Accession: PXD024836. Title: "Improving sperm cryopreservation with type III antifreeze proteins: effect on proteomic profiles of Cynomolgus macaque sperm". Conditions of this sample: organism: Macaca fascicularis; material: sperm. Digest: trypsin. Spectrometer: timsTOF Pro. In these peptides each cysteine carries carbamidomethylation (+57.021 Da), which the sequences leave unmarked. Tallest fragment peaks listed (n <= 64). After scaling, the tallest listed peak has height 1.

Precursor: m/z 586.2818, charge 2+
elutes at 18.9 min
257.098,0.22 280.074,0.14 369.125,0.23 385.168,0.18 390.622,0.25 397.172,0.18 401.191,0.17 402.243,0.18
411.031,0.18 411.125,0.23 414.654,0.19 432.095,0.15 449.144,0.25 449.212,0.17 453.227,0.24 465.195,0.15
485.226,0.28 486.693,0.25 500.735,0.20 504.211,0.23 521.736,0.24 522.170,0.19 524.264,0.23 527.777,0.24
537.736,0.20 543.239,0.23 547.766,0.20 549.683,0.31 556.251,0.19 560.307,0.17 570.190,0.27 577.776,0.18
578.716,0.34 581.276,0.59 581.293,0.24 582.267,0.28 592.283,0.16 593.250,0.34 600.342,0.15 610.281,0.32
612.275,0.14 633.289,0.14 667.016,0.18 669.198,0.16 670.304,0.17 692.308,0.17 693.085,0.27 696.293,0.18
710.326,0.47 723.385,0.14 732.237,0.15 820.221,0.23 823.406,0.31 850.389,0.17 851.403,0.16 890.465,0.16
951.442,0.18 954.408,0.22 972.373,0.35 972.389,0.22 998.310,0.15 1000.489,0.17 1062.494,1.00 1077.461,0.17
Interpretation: HT[-18.0106]QLEQMFR (weak, 40%)
Ion assignments: 710.326 is y5, 823.406 is y6, 453.227 is y3, 581.293 is y4, 577.776 is precursor-NH3²⁺, 850.389 is b7, 692.308 is y5-H2O